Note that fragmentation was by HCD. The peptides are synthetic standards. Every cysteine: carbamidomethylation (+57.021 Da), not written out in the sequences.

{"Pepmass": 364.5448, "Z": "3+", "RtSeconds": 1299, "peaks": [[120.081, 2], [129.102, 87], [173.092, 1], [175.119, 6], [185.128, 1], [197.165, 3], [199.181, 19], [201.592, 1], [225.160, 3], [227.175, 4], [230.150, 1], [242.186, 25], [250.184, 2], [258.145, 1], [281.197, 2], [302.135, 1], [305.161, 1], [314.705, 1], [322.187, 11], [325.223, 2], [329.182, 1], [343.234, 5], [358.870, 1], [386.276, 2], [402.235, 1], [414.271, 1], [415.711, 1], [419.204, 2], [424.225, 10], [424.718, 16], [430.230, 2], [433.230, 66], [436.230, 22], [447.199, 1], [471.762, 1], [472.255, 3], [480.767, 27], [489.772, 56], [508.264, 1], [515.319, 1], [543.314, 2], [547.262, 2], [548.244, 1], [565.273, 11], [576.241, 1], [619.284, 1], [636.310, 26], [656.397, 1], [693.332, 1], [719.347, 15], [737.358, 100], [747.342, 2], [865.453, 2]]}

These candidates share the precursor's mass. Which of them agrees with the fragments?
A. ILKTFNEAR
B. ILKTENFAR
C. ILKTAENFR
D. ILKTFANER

Choice C (ILKTAENFR).

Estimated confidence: 99%
Fragment ions:
- y1, 175.119
- y2, 322.187
- y3, 436.230
- y4, 565.273
- y5, 636.310
- y6, 737.358
- y7, 865.453
- y7^2, 433.230
- y8^2, 489.772
- b2, 227.175
- b6, 656.397
- y2-NH3, 305.161
- y3-NH3, 419.204
- y4-H2O, 547.262
- y4-NH3, 548.244
- y5-NH3, 619.284
- y6-H2O, 719.347
- y7-H2O^2, 424.225
- y7-NH3^2, 424.718
- y8-H2O^2, 480.767
- a2, 199.181
- precursor-NH3^3, 358.870
- TA internal, 173.092
- KT internal, 230.150
- LK internal, 242.186
- TAE internal, 302.135
- LKT-H2O internal, 325.223
- LKT internal, 343.234
- LKTA internal, 414.271
- KTAE internal, 430.230
- imm(F), 120.081